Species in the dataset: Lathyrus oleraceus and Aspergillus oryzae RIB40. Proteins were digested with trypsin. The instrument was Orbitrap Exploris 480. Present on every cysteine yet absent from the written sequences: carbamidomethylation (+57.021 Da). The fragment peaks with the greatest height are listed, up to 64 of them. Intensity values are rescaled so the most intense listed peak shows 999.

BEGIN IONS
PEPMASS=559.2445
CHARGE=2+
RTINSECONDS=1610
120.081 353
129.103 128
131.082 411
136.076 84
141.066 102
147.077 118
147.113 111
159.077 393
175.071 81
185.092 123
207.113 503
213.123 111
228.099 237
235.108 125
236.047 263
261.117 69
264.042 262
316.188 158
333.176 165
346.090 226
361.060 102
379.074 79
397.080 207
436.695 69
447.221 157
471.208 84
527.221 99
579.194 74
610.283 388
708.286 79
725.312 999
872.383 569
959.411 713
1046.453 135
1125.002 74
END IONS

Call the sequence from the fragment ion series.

The precursor ion at m/z 559.2445 carries charge 2+, so its neutral mass is 1116.474 Da.

With water plus a proton (19.018) as the starting point, the y ladder from the C-terminus reads:
y1 147.113: +128.095 = K
y? 333.176: +186.063 = possibly W, or A + D, or E + G
y? 447.221: +114.045 = N
y? 610.283: +163.062 = Y
y? 725.312: +115.029 = D
y? 872.383: +147.071 = F
y? 959.411: +87.028 = S
y? 1046.453: +87.042 = S
From the final y ion to the full peptide (MH+): 71.03 = A

Combined: ASSFDYN{186.063}K. These steps give only the mass of each gap.

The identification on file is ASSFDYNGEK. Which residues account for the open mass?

- GE: calculated 186.064, observed 186.063
Whole peptide: calculated 1116.472 Da, measured 1116.474.

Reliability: 0.99
Annotated peaks:
- y(1), 147.113
- y(3), 333.176
- y(4), 447.221
- y(5), 610.283
- y(6), 725.312
- y(7), 872.383
- y(7)^2, 436.695
- y(8), 959.411
- y(9), 1046.453
- b(2), 159.077
- y(1)-H2O, 129.103
- y(6)-NH3, 708.286
- y(8)-H2O^2, 471.208
- b(2)-H2O, 141.066
- b(3)-H2O, 228.099
- a(2), 131.082
- int(SS-CO), 147.077
- int(SS), 175.071
- int(SF-CO), 207.113
- int(SF), 235.108
- imm. F, 120.081
- imm. Y, 136.076